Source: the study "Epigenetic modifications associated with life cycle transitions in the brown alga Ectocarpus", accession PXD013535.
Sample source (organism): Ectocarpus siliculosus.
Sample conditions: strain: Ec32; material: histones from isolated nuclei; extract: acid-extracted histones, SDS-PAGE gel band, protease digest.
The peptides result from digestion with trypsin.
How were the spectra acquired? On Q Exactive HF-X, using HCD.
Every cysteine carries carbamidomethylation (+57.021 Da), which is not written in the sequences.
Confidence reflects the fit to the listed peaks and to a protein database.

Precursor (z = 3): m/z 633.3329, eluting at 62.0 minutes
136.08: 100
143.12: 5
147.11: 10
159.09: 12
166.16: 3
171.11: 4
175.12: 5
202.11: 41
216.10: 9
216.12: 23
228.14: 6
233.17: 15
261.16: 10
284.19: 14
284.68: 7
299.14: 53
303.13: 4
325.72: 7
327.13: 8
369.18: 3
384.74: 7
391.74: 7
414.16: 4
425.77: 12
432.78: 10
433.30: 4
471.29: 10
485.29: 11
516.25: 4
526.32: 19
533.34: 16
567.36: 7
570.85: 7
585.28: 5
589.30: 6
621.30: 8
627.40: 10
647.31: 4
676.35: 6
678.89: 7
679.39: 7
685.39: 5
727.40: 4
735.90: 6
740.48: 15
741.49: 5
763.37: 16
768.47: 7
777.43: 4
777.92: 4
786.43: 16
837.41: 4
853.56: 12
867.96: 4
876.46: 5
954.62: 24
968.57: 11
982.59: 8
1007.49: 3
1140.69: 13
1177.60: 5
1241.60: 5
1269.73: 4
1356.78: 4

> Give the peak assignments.
imm(Y)	136.08
a2	299.14
y9	954.62
y14^2	786.43
y7	740.48
y10	1140.69
imm(W)	159.09
y8	853.56
y6	627.40
y5	471.29
y1	147.11
internal TN	216.10
b2	327.13
y10^2	570.85
y12^2 M+1	679.39
y12^2	678.89
y13^2	735.90
internal GGL	228.14
internal GL-CO	143.12
y14-NH3^2	777.92
y11	1269.73
y15^2	867.96
internal GL	171.11
y14-H2O^2	777.43
internal TNS	303.13
y13-NH3^2	727.40

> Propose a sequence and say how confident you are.
YYTNSEWTIIRPGGLK
How sure: very high, 99%

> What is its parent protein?
Epimerase/dehydrogenase (Esi_0125_0030, D7FJ06), residues 193 to 208.

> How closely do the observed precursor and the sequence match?
m/z (calc) = 633.3317; error = +1.8 ppm.